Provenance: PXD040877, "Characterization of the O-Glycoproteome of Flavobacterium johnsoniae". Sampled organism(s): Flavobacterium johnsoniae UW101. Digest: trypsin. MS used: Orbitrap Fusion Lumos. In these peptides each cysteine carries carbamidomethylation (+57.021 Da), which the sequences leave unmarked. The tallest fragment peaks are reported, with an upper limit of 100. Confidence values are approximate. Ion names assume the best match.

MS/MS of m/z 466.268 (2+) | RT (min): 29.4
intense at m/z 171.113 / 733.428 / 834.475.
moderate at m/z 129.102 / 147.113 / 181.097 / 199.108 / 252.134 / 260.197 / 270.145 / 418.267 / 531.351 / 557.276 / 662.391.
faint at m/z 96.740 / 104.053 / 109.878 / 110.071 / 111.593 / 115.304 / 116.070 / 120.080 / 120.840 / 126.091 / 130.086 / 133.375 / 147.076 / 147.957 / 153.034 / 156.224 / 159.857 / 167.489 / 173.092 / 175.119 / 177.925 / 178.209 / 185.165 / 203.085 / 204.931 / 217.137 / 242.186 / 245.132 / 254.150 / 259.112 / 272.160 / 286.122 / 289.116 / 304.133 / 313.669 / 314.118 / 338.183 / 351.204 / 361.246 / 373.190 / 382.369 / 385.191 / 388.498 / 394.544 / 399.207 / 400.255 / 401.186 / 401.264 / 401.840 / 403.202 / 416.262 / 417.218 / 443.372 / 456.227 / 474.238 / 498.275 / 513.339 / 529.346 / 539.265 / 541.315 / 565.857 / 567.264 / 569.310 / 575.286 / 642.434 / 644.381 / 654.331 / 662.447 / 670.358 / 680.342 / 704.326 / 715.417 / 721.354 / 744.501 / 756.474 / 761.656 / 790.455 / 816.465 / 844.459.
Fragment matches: 834.475 (y8), 733.428 (y7), 171.113 (a2), 531.351 (y5), 662.391 (y6), 418.267 (y4), 199.108 (b2), 147.113 (y1), 181.097 (b2-H2O), 270.145 (b3), 129.102 (y1-H2O), 260.197 (y2), 252.134 (b3-H2O), 130.086 (y1-NH3), 400.255 (y4-H2O), 816.465 (y8-H2O), 304.133 (internal-TAM), 272.160 (internal-LGT), 401.186 (b4), 254.150 (internal-LGT-H2O), 361.246 (y3), 654.331 (b7-H2O), 373.190 (a4), 104.053 (immonium M), 203.085 (internal-AM), 403.202 (internal-MLGT), 715.417 (y7-H2O), 513.339 (y5-H2O), 644.381 (y6-H2O), 245.132 (internal-ML), 417.218 (internal-TAML), 173.092 (internal-TA), 217.137 (internal-ML-CO), 242.186 (y2-H2O), 286.122 (internal-TAM-H2O)
Peptide candidates:
- PTAMLGTIK: 99%
Explained intensity: 73% | Backbone bonds with an ion: 8 of 8 | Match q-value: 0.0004 | Source protein: Lipid/polyisoprenoid-binding YceI-like domain-containing protein (Fjoh_1780, A5FJ04) | Position in protein: 169-177 | Species: Flavobacterium johnsoniae | Measured neutral mass: 930.521 Da | Cleavage: one end was not made by the enzyme